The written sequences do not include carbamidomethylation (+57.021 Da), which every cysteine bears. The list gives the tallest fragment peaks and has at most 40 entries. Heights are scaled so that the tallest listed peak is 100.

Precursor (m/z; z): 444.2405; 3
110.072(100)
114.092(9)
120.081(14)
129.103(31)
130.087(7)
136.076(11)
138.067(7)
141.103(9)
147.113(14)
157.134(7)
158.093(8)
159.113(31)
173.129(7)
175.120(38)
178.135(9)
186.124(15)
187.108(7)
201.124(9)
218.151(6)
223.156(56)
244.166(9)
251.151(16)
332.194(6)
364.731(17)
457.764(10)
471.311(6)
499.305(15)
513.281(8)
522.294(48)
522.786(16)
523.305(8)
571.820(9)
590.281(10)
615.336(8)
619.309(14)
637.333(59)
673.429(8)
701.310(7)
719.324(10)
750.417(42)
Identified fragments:
y1	147.113
y2	218.151
y3	332.194
y5	590.281
y6	719.324
b4	499.305
y1-H2O	129.103
y1-NH3	130.087
y2-NH3	201.124
y6-H2O	701.310
a4	471.311
Suggested sequence: KIWALEEENAK - probable, 90%
Modified residues: none | Elemental formula: C60H95N15O19 | Error: +5.1 ppm | Bonds covered: 6 of 10 | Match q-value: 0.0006 | Source protein: Periplakin (PPL, O60437) | Location: 1157-1167 | Protein's organism: Homo sapiens | Order not shown by the fragments: K1-A4

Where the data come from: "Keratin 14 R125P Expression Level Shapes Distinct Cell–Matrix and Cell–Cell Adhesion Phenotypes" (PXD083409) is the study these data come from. Taxon: Homo sapiens. Recorded for this sample: material: integrin adhesion complexes from keratinocytes; time: 72 h culture; extract: DTBP-crosslinked integrin adhesion complex isolation, in-gel trypsin digestion. Protease used: trypsin. Instrument used: Q Exactive HF.